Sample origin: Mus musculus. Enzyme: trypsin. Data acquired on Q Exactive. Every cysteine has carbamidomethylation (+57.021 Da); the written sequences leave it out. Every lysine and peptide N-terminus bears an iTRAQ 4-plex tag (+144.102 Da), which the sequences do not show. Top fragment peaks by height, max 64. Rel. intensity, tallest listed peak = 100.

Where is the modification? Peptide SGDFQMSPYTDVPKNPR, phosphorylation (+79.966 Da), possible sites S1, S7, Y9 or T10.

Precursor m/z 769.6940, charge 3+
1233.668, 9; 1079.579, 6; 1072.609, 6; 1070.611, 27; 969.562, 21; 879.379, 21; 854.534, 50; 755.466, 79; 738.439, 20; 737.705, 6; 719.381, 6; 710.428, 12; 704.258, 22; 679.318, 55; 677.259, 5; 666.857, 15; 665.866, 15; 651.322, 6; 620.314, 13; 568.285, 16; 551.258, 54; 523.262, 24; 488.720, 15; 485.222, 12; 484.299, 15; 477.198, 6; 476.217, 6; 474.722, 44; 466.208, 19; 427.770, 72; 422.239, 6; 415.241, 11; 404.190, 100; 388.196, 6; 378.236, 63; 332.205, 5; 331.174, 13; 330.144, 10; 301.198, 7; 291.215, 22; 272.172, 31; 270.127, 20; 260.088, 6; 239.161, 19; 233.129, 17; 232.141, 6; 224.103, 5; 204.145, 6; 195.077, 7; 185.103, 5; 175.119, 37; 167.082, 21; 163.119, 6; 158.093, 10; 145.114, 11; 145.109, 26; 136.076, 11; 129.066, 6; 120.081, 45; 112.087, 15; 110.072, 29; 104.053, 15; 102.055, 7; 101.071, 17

The location is S7: SGDFQMS(ph)PYTDVPKNPR. Ion(s) y10++ at 665.866 and y9 at 1233.668: match for S7, no match for Y9. The ion evidence from y10++ at 665.866, y8 at 1070.611 and y9 at 1233.668 matches a modified S7 and not a modification on T10. The fragment evidence, b3 at 404.190, b4 at 551.258 and b5 at 679.318, agrees with S7 but not with S1.

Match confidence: near certain, 99%
Matched peaks: immonium Q = 101.071; immonium M = 104.053; immonium R-NH3 = 112.087; immonium F = 120.081; immonium Y = 136.076; intact tag = 145.109; y1-NH3 = 158.093; y1 = 175.119; a1 = 204.145; b1 = 232.141; y2 = 272.172; y5++ = 378.236; b3 = 404.190; y6++ = 427.770; int. PYTD = 477.198; int. PKN = 484.299; a4 = 523.262; b4 = 551.258; a5 = 651.322; y10++ = 665.866; b5 = 679.318; y5-NH3 = 738.439; y5 = 755.466; y6 = 854.534; b7-H3PO4 = 879.379; y7 = 969.562; y8 = 1070.611; y9 = 1233.668